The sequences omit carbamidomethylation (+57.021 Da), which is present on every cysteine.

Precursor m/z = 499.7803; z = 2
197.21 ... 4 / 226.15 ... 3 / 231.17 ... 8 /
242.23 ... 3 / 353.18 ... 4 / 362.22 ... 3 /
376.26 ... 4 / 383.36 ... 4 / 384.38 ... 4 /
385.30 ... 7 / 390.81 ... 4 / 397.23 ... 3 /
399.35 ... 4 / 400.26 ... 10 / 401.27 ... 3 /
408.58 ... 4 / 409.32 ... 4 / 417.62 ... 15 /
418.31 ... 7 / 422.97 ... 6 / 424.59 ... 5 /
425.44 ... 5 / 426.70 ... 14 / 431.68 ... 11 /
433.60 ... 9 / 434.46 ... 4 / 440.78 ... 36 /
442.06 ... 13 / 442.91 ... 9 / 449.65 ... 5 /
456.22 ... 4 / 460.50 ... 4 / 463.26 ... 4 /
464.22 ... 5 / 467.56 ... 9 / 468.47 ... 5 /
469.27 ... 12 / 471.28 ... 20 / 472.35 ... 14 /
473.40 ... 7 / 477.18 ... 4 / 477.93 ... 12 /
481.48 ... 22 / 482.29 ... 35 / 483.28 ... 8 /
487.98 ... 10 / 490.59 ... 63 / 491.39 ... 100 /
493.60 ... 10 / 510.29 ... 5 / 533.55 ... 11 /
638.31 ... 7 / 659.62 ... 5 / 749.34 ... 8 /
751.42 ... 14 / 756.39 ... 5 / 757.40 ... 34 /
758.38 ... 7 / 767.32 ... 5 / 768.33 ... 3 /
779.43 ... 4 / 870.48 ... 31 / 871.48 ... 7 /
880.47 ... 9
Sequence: KITKTSSSF (confidence 98%)
Molecular formula: C44H75N11O15
Monoisotopic mass: 997.5444 Da
Error: +1.6 ppm
Source protein: Sex hormone-binding globulin (SHBG, P04278)
Residues: 65-73
Order not shown by the fragments: T3-K4, T5-F9
Fragment matches: y7+ 757.40, y8+ 870.48, b2+ 242.23, b4+ 471.28, y5-H2O+ 510.29, y6-H2O+ 638.31, p-H2O++ 490.59, y7+ 13C 758.38, y8+ 13C 871.48

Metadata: The sample was prepared from Homo sapiens. Sample conditions: method: Orbitrap Fusion Lumos, chymotrypsin digest, CID. Protease: chymotrypsin. Fragmentation was done with CID. Fragment tolerance: 0.5 m/z.